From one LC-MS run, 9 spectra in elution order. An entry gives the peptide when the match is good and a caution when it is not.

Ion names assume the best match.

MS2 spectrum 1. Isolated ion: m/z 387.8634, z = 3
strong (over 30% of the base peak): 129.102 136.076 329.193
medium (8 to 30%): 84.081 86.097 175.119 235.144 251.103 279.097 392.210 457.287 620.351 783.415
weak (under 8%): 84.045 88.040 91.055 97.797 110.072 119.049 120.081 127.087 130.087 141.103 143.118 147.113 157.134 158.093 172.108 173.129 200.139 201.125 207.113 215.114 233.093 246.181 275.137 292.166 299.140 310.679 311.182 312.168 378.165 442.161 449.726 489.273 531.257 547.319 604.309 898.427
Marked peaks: y1 +K = 147.113; y5 = 620.351; y5(2+) = 310.679; y6 +Y = 783.415; y6(2+) = 392.210; b2 +YD = 279.097; b3 +V = 378.165; y1-H2O = 129.102; y1-NH3 = 130.087; a2 = 251.103; int. LS-CO = 173.129; int. LS = 201.125; immonium K-NH3 = 84.081; immonium L/I = 86.097; immonium D = 88.040; immonium Y = 136.076; y5(2+) M+1 = 311.182
Candidates:
#1 YDVYLLSC[+57.0215]K picked at isotope +1 - 0.80

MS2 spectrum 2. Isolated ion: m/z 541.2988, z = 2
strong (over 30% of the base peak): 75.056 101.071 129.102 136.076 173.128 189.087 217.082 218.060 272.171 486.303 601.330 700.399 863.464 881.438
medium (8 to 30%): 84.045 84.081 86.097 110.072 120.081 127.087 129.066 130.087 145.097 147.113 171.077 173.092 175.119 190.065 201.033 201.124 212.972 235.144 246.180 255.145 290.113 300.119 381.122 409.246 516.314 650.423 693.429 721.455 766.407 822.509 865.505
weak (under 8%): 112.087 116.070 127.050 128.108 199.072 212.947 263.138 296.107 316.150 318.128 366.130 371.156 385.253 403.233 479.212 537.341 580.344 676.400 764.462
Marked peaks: y1 +K = 147.113; y2 +V = 246.180; y3 +Y = 409.246; y4 +K[+43.0058] = 580.344; y5 +L = 693.429; y6 +A = 764.462; y7 +T = 865.505; b2 +TD = 217.082; b3 +T = 318.128; y1-H2O = 129.102; y1-NH3 = 130.087; y5-NH3 = 676.400; b2-H2O = 199.072; b3-H2O = 300.119; b4-H2O = 371.156; a2 = 189.087; immonium K-NH3 = 84.081; immonium L/I = 86.097; immonium Y = 136.076
Candidates:
#1 TDTALK[+43.0058]YVK - 0.90
Mods: carbamylation on K6
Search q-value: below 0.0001
Protein match: Uncharacterized protein (DPMN_176532, A0A9D4E9N2)
Order not fixed by the main ion series: T1-D2

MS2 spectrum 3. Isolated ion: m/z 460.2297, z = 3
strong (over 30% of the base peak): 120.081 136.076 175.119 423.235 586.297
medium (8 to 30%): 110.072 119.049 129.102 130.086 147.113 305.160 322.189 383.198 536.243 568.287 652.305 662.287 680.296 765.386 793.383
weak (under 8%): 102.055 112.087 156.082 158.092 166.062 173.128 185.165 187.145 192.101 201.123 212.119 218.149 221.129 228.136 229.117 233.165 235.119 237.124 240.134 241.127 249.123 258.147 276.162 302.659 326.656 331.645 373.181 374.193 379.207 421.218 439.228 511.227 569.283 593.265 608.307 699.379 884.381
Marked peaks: y1 +R = 175.119; y2 +F = 322.189; y3 +T = 423.235; y3(2+) = 212.119; y4 +Y = 586.297; y5 +L = 699.379; y10(2+) = 608.307; b3 +YTR = 421.218; b4 +D = 536.243; b5 +G = 593.265; b6 +S = 680.296; b7 +L = 793.383; y1-NH3 = 158.092; y2-NH3 = 305.160; y4-H2O = 568.287; b6-H2O = 662.287; b6-H2O(2+) = 331.645; a2 = 237.124; a6 = 652.305; a7 = 765.386; int. SL-CO = 173.128; int. SL = 201.123; int. TF-CO = 221.129; int. TF = 249.123; int. TRD = 373.181; immonium R-NH3 = 112.087; immonium F = 120.081; immonium Y = 136.076
Candidates:
#1 YTRDGSLYTFR - 0.75

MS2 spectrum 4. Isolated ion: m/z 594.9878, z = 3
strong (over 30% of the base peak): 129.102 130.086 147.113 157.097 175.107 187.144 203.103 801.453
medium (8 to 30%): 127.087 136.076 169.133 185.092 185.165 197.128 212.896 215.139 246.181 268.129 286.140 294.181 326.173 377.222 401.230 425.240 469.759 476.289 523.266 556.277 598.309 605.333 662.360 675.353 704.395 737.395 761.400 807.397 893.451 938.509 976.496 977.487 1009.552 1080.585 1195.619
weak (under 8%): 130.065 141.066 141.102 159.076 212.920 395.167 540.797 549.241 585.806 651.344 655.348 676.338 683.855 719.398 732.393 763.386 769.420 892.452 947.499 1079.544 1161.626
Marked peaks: y1 +K = 147.113; y2 +V = 246.181; y3 +M = 377.222; y4 +V = 476.289; y5 +E = 605.333; y6 +V = 704.395; y7 +P = 801.453; y7(2+) = 401.230; y8 +H = 938.509; y8(2+) = 469.759; y9 +A = 1009.552; y10 +A = 1080.585; y10(2+) = 540.797; y11 +D = 1195.619; y11(2+) = 598.309; y12(2+) +K[+43.0058] = 683.855; b2 +TT = 203.103; b10 = 1079.544; y1-H2O = 129.102; y1-NH3 = 130.086; y12-NH3(2+) = 675.353; b2-H2O = 185.092; b3-H2O = 286.140; a2 = 175.107; int. PV-CO = 169.133; int. TI-CO = 187.144; int. PV = 197.128; int. TI = 215.139; int. PVE = 326.173; int. DAAH = 395.167; int. PVEV = 425.240; int. PVEVM = 556.277; int. PVEVMV = 655.348
Candidates:
#1 TTTIK[+43.0058]DAAHPVEVMVK - 0.90
Mods: carbamylation on K5
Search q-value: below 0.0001
Protein match: Uncharacterized protein (DPMN_187043, A0A9D4I746)
Order not fixed by the main ion series: T3-I4

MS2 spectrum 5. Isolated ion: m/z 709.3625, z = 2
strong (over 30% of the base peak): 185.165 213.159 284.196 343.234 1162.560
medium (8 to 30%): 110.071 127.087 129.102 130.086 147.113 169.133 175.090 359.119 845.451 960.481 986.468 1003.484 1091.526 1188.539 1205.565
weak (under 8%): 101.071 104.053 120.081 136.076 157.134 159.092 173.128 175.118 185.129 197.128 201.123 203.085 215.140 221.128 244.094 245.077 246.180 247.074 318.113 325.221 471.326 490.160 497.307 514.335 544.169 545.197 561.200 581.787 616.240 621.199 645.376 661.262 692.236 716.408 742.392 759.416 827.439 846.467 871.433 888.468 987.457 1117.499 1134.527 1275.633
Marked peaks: y1 +K = 147.113; y2 +V = 246.180; y3 +P = 343.234; y4 +K[+43.0058] = 514.335; y5 +M = 645.376; y6 +N = 759.416; y7 +E = 888.468; y8 +D = 1003.484; y9 +M = 1134.527; y10 +A = 1205.565; b2 +VL = 213.159; b3 +A = 284.196; y1-H2O = 129.102; y1-NH3 = 130.086; y3-H2O = 325.221; y4-NH3 = 497.307; y6-NH3 = 742.392; y7-NH3 = 871.433; y8-NH3 = 986.468; y9-NH3 = 1117.499; y10-NH3 = 1188.539; a2 = 185.165; int. LA-CO = 157.134; int. PV-CO = 169.133; int. AM-CO = 175.090; int. LA = 185.129; int. PV = 197.128; int. AM = 203.085; int. EN = 244.094; int. DE = 245.077; int. MD = 247.074; int. AMD = 318.113; int. DEN = 359.119; int. MDEN = 490.160; immonium M = 104.053
Candidates:
#1 VLAMDENMK[+43.0058]PVK - 0.90
Mods: carbamylation on K9
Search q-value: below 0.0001
Protein match: NTR domain-containing protein (DPMN_172131, A0A9D4E2J1)
Order not fixed by the main ion series: V1-L2

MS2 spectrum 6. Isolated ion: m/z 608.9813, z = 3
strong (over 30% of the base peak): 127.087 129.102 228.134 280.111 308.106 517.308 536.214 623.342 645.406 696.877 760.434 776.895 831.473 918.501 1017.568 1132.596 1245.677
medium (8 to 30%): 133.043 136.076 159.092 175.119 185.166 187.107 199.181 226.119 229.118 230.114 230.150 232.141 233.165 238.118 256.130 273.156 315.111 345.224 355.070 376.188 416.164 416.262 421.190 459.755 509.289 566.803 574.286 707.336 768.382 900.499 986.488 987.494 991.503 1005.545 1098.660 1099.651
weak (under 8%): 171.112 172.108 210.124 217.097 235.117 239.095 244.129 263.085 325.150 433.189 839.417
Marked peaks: y1 +R = 175.119; y2 +G = 232.141; y3 +L = 345.224; y4 +A = 416.262; y5 +T = 517.308; y6 +K = 645.406; y7 +D = 760.434; y8 +A = 831.473; y9 +S = 918.501; y9(2+) = 459.755; y10 +V = 1017.568; y10(2+) = 509.289; y11 +D = 1132.596; y11(2+) = 566.803; y12 +L = 1245.677; y12(2+) = 623.342; y13(2+) +F = 696.877; y14(2+) +C[+57.0215] = 776.895; b2 +TK[+43.0058] = 273.156; b3 +C[+57.0215] = 433.189; b3(2+) = 217.097; y9-H2O = 900.499; y14-NH3(2+) = 768.382; b2-NH3 = 256.130; b3-NH3 = 416.164; int. LG = 171.112; int. VS = 187.107; int. LD = 229.118; int. KT = 230.150; int. DK = 244.129; int. C[+57.0215]F-CO = 280.111; int. C[+57.0215]F = 308.106; int. FLD = 376.188; int. C[+57.0215]FL = 421.190; immonium C(cam) = 133.043
Candidates:
#1 TK[+43.0058]C[+57.0215]FLDVSADKTALGR - 0.90
Mods: carbamylation on K2 and carbamidomethylation on C3
Protein match: Peptidyl-prolyl cis-trans isomerase (DPMN_034982, A0A9D4RLG6)
Order not fixed by the main ion series: T1-K2

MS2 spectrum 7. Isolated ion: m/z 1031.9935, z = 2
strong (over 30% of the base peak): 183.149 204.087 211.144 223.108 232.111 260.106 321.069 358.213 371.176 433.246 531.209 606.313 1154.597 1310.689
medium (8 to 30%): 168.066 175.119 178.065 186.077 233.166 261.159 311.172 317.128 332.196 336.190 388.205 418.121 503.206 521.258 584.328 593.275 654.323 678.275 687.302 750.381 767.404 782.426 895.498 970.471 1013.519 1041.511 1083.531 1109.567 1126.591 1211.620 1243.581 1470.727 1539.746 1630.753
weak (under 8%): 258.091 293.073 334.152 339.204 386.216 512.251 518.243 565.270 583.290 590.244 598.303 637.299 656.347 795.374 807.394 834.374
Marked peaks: y2 +FG = 223.108; y3 +L = 336.190; y4 +P = 433.246; y5 +C[+57.0215] = 593.275; b2 +C[+57.0215]V = 260.106; b3 +K = 388.205; b5 +PV = 584.328; b9 = 970.471; b10 +A = 1041.511; b10(2+) = 521.258; b11 +L = 1154.597; b12 +G = 1211.620; b12(2+) = 606.313; b13 +V = 1310.689; b14 +C[+57.0215] = 1470.727; b15 +C[+57.0215] = 1630.753; b3-NH3 = 371.176; b7-NH3 = 795.374; b10-H2O(2+) = 512.251; a2 = 232.111; a10 = 1013.519; int. PL-CO = 183.149; int. PL = 211.144; int. LF-CO = 233.166; int. C[+57.0215]P = 258.091; int. LF = 261.159; int. C[+57.0215]C[+57.0215]-CO = 293.073; int. PVN = 311.172; int. GVC[+57.0215] = 317.128; int. C[+57.0215]C[+57.0215] = 321.069; int. PLF = 358.213; int. C[+57.0215]C[+57.0215]P = 418.121; int. C[+57.0215]PLF = 518.243; int. C[+57.0215]C[+57.0215]PL = 531.209
Candidates:
#1 C[+57.0215]VKPVNNSAALGVC[+57.0215]C[+57.0215]PLFG - 0.99
Mods: carbamidomethylation on C1, carbamidomethylation on C14 and carbamidomethylation on C15
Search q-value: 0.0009
Protein match: Uncharacterized protein (DPMN_108061, A0A9D4K816)
Peptide ends: one end was not made by the enzyme
Order not fixed by the main ion series: C1-V2, P4-V5, N6-A9, F18-G19

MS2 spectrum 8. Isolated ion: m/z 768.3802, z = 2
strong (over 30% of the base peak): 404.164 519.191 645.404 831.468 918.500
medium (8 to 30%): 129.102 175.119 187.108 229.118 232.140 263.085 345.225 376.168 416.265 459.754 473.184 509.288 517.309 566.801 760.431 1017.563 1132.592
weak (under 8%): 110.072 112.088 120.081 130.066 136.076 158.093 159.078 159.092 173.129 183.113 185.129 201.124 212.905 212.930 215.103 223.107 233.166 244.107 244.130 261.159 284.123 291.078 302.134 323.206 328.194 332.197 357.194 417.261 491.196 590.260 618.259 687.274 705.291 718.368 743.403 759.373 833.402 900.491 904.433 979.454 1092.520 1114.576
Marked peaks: y1 +R = 175.119; y2 +G = 232.140; y3 +L = 345.225; y4 +A = 416.265; y5 +T = 517.309; y6 +K = 645.404; y7 +D = 760.431; y8 +A = 831.468; y9 +S = 918.500; y9(2+) = 459.754; y10 +V = 1017.563; y10(2+) = 509.288; y11 +D = 1132.592; y11(2+) = 566.801; b2 +C[+39.9949]F = 291.078; b3 +L = 404.164; b4 +D = 519.191; b5 +V = 618.259; b6 +S = 705.291; y1-NH3 = 158.093; y3-NH3 = 328.194; y7-NH3 = 743.403; y9-H2O = 900.491; y11-H2O = 1114.576; b6-H2O = 687.274; a2 = 263.085; a3 = 376.168; a4 = 491.196; p-H2O(2+) = 759.373; int. SA = 159.078; int. AL = 185.129; int. VS = 187.108; int. LD-CO = 201.124; int. DV = 215.103; int. LD = 229.118; int. FL-CO = 233.166; int. DK = 244.130; int. FL = 261.159; int. DVS-H2O = 284.123; int. DVS = 302.134; immonium R-NH3 = 112.088; immonium F = 120.081
Candidates:
#1 C[+39.9949]FLDVSADKTALGR - 0.75

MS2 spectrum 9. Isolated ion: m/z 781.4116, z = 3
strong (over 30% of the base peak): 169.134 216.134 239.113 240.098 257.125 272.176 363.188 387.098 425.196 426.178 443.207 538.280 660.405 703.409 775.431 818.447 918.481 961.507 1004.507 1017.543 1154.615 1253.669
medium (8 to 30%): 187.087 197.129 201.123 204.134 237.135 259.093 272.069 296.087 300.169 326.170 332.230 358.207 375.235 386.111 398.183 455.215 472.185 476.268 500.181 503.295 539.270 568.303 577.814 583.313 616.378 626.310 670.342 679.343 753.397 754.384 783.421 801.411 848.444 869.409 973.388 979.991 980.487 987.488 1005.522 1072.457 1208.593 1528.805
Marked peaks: y2 +GK = 204.134; y3 +K[+43.0058] = 375.235; y4 +Q = 503.295; y5 +L = 616.378; y6 +S = 703.409; b2 +QQ = 257.125; b3 +W = 443.207; y3-NH3 = 358.207; y7-NH3 = 801.411; y8-NH3 = 987.488; y11-H2O(2+) = 679.343; b2-H2O = 239.113; b2-NH3 = 240.098; b3-H2O = 425.196; b3-NH3 = 426.178; b4-H2O = 538.280; b6-NH3 = 754.384; b10-NH3 = 1208.593; int. PVE = 326.170; int. PVEE = 455.215
Candidates:
#1 QQWISKPVEELWDSLQK[+43.0058]GK - 0.90
Mods: carbamylation on K17
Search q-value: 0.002
Protein match: Arginine kinase (DPMN_045310, A0A9D4I1A3)
Order not fixed by the main ion series: I4-D13, G18-K19

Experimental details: The biological source of the sample is Dreissena polymorpha. Proteolysis: trypsin. Acquired on Q Exactive HF.